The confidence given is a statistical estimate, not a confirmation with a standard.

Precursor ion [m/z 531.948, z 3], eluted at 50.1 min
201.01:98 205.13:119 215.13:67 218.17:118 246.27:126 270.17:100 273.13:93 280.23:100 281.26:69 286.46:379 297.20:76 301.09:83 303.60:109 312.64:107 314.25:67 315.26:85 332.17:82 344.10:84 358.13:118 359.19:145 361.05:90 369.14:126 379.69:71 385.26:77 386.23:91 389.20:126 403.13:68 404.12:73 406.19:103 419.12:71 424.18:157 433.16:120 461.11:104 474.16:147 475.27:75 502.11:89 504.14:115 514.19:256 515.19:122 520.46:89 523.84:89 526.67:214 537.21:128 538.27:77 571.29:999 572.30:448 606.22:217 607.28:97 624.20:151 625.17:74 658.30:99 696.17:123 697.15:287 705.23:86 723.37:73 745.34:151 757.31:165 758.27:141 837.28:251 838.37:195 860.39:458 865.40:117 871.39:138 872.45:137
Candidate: HGQTLSVNWPLWR
Reliability: 0.99
Monoisotopic mass: 1592.8212 Da
Bond coverage: 8 of 12
Measured neutral mass: 1592.822 Da
Fragment annotation: 286.46 y4^2, 312.64 b6^2, 344.10 y2-NH3, 361.05 y2, 419.12 b8^2, 424.18 b4, 474.16 y3, 537.21 b5, 571.29 y4, 572.30 y4 13C, 606.22 b6-H2O, 607.28 b6-H2O 13C, 624.20 b6, 625.17 b6 13C, 723.37 b7, 757.31 y5, 837.28 b8, 871.39 y6

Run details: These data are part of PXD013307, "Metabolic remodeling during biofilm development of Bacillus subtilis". The sample was prepared from Bacillus subtilis subsp. subtilis NCIB 3610 = ATCC 6051 = DSM 10. Conditions of this sample: strain: NCIB 3610; material: pellicle biofilm cells; time: 32 h. The protein sample was treated with trypsin for digestion. Fragmentation technique: HCD. Low-resolution MS/MS; allow 0.5 m/z on fragment masses.